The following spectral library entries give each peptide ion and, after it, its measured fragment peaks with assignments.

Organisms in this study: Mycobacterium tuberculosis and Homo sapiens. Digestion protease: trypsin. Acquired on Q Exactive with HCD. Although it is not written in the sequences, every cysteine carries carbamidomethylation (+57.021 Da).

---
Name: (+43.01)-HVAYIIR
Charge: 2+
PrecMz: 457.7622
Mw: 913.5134
masses: [110.071, 116.070, 120.081, 129.102, 136.050, 136.075, 138.066, 147.112, 153.077, 156.113, 158.092, 164.045, 164.118, 170.059, 175.118, 181.071, 187.107, 199.180, 207.112, 209.139, 227.175, 235.120, 237.134, 249.159, 263.113, 271.175, 277.154, 280.139, 288.202, 290.160, 306.155, 334.149, 334.179, 348.191, 384.259, 401.286, 436.260, 564.348, 635.385, 734.453]
heights: [0.98, 0.05, 0.13, 0.10, 0.06, 0.25, 0.05, 0.05, 0.43, 0.06, 0.09, 0.10, 0.10, 0.05, 0.47, 0.46, 0.08, 0.07, 0.05, 0.51, 0.05, 0.33, 0.20, 0.11, 0.23, 0.22, 0.08, 0.11, 0.09, 0.06, 0.15, 0.10, 0.06, 0.11, 0.06, 0.12, 0.10, 0.44, 1.00, 0.55]
ann: ["imm(H)", null, null, null, null, "imm(Y)", null, null, "a1", null, "y1-NH3", null, null, null, "y1", "b1", null, "internal-II-CO", null, null, "internal-II", null, null, "internal-YI-CO", null, "y2-NH3", "internal-YI", "b2", "y2", null, null, null, null, "internal-AYI", "y3-NH3", "y3", null, "y4", "y5", "y6"]
ID confidence: 90%